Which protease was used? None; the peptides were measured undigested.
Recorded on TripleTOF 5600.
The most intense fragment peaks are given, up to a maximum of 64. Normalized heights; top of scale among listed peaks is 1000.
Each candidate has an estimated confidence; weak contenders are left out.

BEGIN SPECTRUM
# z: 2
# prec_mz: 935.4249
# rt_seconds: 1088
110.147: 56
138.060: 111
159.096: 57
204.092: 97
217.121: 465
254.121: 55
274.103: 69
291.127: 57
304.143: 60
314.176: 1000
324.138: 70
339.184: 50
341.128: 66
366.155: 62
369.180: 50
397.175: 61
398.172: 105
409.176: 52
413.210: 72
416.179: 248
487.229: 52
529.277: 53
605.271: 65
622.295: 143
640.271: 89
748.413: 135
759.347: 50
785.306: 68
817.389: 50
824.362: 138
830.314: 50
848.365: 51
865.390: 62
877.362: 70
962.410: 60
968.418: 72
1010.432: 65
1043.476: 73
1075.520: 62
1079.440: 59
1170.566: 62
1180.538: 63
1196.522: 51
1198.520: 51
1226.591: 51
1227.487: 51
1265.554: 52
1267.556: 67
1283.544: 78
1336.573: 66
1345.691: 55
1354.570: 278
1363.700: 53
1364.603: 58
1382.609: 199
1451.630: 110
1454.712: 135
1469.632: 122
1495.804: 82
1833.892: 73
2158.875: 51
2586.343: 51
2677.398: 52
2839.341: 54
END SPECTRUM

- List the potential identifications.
  SPHSNVSDWSEGVSSPPT - firm

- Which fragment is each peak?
  159.096 → immonium W
217.121 → y(2)
274.103 → internal SEG
304.143 → b(3)-H2O
314.176 → y(3)
369.180 → internal SSPP
409.176 → b(4)
416.179 → internal NVSD
605.271 → b(6)-NH3
622.295 → b(6)
824.362 → b(8)
1010.432 → b(9)
1079.440 → b(10)-H2O
1265.554 → b(12)-H2O
1283.544 → b(12)
1364.603 → b(13)-H2O
1382.609 → b(13)
1451.630 → b(14)-H2O
1469.632 → b(14)

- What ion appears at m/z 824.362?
  The ion at m/z 824.362 is b(8), corresponding to the first 8 residues (SPHSNVSD), charge 1+.

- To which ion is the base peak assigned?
  m/z 314.176 is assigned as y(3), that is, the last 3 residues (PPT), charge 1+.